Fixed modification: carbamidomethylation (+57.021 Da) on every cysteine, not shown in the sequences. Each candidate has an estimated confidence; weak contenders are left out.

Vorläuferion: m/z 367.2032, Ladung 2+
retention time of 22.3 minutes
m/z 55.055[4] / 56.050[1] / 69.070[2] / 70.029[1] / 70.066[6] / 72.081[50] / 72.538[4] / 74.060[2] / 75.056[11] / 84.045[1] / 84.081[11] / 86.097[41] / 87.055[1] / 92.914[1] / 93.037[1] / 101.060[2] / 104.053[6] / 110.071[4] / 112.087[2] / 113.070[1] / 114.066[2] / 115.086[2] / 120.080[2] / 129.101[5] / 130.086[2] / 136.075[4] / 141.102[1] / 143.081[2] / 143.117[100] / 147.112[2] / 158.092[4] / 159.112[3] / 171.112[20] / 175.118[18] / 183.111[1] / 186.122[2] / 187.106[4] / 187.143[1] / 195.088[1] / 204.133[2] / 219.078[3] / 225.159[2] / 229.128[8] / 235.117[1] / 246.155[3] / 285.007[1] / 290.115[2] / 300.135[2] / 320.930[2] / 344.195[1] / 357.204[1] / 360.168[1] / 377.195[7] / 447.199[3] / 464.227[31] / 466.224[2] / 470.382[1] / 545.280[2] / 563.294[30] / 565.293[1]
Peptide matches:
- GIVSMAR (0.99)
Modified residues: none
Molecular formula: C30H56N10O9S
Calculated monoisotopic mass: 732.3952 Da
Cleavages seen: 5 of 6
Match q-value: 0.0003
Measured neutral mass: 732.392 Da
Order taken from the database: G1-I2
What each peak is:
| m/z | ion |
|---|---|
| 175.12 | y1 |
| 246.16 | y2 |
| 377.20 | y3 |
| 464.23 | y4 |
| 563.29 | y5 |
| 171.11 | b2 |
| 158.09 | y1-NH3 |
| 229.13 | y2-NH3 |
| 360.17 | y3-NH3 |
| 447.20 | y4-NH3 |
| 545.28 | y5-H2O |
| 143.12 | a2 |
| 159.11 | internal VS-CO |
| 187.11 | internal VS |
| 219.08 | internal SM |
| 290.12 | internal SMA |
| 72.08 | V immonium |
| 86.10 | L/I immonium |
| 104.05 | M immonium |
| 112.09 | R-NH3 immonium |

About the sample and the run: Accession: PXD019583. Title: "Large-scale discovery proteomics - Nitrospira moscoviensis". Species: Nitrospira moscoviensis. Conditions of this sample: run type: fraction series; strain: M-1; genome: NZ_CP011801.1; material: cells; medium: NOB mineral salts medium with nitrite; setting: membrane bioreactor, steady state; extract: soluble protein fraction, high pH reversed-phase fractionated; fraction: high pH fraction 4. Peptides were produced with trypsin as the protease. Instrument: Q Exactive.